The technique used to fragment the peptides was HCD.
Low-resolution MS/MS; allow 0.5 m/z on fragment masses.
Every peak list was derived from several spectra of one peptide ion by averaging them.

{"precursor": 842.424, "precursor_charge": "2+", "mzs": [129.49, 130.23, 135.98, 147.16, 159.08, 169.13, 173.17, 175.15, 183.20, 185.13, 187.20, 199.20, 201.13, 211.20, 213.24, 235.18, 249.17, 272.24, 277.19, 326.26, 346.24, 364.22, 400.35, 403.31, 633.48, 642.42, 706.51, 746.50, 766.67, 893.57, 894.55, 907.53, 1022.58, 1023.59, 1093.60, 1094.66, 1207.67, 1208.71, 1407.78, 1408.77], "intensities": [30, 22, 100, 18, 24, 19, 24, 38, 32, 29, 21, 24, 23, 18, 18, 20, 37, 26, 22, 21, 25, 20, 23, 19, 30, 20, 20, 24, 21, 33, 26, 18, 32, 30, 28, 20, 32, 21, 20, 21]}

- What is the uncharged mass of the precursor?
  1682.833 Da, i.e. (m/z − 1.00728) × 2.

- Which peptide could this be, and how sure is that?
  * YLSLNAEFITEMPR - near certain, 99%

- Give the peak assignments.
  y(1) at 175.15; y(2) at 272.24; y(3) at 403.31; y(5) at 633.48; y(6) at 746.50; y(7) at 893.57; y(8) at 1022.58; y(9) at 1093.60; y(10) at 1207.67; y(12) at 1407.78; b(2) at 277.19; b(3) at 364.22; b(3)-H2O at 346.24; a(2) at 249.17; y(9) M+1 at 1094.66; y(10) M+1 at 1208.71; y(12) M+1 at 1408.77

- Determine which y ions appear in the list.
  y1, y2, y3, y5, y6, y7, y8, y9, y10 and y12.

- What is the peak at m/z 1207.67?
  The signal at m/z 1207.67 is annotated y(10): the last 10 residues (NAEFITEMPR), charge 1+.

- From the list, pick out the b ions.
  b2 and b3.